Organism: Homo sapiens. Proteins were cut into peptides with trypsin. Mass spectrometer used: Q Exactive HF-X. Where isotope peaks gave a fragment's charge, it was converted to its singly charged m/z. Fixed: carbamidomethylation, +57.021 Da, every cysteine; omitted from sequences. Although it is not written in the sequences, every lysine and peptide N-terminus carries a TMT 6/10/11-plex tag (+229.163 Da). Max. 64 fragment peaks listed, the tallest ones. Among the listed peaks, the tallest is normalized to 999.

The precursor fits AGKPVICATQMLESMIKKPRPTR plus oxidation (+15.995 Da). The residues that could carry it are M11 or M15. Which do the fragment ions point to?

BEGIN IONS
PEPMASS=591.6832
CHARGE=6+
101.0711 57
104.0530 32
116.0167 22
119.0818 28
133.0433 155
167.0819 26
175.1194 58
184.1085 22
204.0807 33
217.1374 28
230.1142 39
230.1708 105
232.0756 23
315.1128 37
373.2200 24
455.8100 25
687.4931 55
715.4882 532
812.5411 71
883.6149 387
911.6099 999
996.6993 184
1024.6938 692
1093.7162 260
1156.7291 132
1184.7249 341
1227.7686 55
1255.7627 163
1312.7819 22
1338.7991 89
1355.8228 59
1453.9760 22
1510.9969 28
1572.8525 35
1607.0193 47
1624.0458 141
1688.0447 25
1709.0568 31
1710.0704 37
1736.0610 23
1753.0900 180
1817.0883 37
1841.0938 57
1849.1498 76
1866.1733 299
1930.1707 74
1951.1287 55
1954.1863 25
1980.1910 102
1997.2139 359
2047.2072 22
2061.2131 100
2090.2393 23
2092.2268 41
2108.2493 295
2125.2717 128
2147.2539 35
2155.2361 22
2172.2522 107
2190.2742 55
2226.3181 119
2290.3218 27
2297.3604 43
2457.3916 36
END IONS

The modified residue is M15: AGKPVICATQMLESM[Oxidation]IKKPRPTR. y10+ at 1688.0447, y11+ at 1817.0883 and y12+ at 1930.1707 can be explained by M15 but not by M11.

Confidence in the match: firm
Annotated peaks:
* 101.0711 = imm Q
* 104.0530 = imm M
* 133.0433 = imm C(cam)
* 175.1194 = y1+
* 204.0807 = internal CA-CO
* 230.1142 = internal TQ
* 230.1708 = intact tag
* 232.0756 = internal CA
* 373.2200 = y3+
* 687.4931 = a3+
* 715.4882 = b3+
* 812.5411 = b4+
* 883.6149 = a5+
* 911.6099 = b5+
* 996.6993 = a6+
* 1024.6938 = b6+
* 1156.7291 = a7+
* 1184.7249 = b7+
* 1227.7686 = a8+
* 1255.7627 = b8+
* 1338.7991 = b9-H2O+
* 1453.9760 = y8+
* 1624.0458 = y10-CH4SO+
* 1688.0447 = y10+
* 1753.0900 = y11-CH4SO+
* 1817.0883 = y11+
* 1866.1733 = y12-CH4SO+
* 1930.1707 = y12+
* 1997.2139 = y13-CH4SO+
* 2061.2131 = y13+
* 2125.2717 = y14-CH4SO+
* 2172.2522 = y14-NH3+
* 2226.3181 = y15-CH4SO+
* 2290.3218 = y15+
* 2297.3604 = y16-CH4SO+
* 2457.3916 = y17-CH4SO+